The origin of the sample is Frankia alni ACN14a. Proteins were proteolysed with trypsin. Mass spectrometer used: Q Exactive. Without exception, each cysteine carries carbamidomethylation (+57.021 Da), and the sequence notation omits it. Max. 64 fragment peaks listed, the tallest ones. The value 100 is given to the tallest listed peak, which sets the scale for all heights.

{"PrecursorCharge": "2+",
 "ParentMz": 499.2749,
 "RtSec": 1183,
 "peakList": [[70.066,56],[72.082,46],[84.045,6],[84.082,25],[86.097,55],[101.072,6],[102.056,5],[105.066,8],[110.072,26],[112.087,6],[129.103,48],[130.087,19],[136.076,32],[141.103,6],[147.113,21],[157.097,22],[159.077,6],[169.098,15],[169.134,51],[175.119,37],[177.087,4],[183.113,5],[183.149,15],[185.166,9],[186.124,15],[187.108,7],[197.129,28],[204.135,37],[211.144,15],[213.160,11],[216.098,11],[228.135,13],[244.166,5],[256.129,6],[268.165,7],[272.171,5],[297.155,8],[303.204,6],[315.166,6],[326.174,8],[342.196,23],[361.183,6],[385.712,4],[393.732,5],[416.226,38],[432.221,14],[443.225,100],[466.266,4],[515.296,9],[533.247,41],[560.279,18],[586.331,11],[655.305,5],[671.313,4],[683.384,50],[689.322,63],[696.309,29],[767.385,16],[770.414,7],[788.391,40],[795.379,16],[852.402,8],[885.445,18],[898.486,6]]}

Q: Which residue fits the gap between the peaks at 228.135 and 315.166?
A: A difference of 87.031 is observed; it matches serine (S), residue mass 87.032.

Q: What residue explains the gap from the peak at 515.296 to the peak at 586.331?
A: Gap 71.035: alanine (A), residue mass 71.037.

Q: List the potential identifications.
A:
1) VGASPAVPSGR (99%)

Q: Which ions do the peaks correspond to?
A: 70.066 [immonium P], 72.082 [immonium V], 112.087 [immonium R-17], 129.103 [a2], 157.097 [b2], 175.119 [y1], 216.098 [int(GAS)], 228.135 [b3], 256.129 [int(ASP)], 268.165 [int(PAV)], 297.155 [b4-18], 315.166 [b4], 342.196 [y7(2+)], 385.712 [y8(2+)], 416.226 [y4], 515.296 [y5], 586.331 [y6], 683.384 [y7], 770.414 [y8]
Looks chimeric with: RFNDYVGK, charge 2, m/z 499.76; its peaks: 147.113 [y1], 204.135 [y2], 303.204 [y3], 466.266 [y4], 533.247 [b4], 696.309 [b5], 795.379 [b6], 852.402 [b7]